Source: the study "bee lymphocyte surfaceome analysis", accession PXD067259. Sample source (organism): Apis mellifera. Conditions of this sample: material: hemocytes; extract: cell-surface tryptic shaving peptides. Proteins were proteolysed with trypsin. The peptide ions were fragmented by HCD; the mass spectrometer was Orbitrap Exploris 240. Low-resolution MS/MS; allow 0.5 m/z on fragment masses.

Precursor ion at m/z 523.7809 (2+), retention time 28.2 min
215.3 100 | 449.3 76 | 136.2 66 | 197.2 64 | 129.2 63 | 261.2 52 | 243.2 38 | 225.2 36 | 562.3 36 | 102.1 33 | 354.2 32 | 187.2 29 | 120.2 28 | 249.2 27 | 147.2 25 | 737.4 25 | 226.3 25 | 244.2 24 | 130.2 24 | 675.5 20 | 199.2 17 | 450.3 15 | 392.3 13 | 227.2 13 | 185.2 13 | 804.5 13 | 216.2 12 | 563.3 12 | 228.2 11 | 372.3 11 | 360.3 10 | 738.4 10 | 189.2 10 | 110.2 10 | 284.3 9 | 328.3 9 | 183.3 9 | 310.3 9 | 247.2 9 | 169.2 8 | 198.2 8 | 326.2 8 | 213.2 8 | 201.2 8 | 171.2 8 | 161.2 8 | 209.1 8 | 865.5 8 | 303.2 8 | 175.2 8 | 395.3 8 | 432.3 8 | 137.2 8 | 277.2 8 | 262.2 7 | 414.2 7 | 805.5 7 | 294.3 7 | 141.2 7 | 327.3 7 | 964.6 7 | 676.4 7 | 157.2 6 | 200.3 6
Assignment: ELELIGMNK
Match confidence: confident, 98%
Elemental formula: C45H79N11O15S
Monoisotopic mass: 1045.5478 Da
Mass error: -0.5 ppm
Share of listed intensity explained: 49%
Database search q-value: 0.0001
Protein's organism: Apis mellifera
Order not shown by the fragments: E1-L2
Fragment annotation:
y1: 147.2
y2: 261.2
y3: 392.3
y4: 449.3
y5: 562.3
y6: 675.5
y7: 804.5
b2: 243.2
b3: 372.3
y1-H2O: 129.2
y4-NH3: 432.3
b3-H2O: 354.2
a1: 102.1
a2: 215.3
b2-H2O or y4²⁺: 225.2
y4+i: 450.3
y5+i: 563.3
y6+i: 676.4
y7+i: 805.5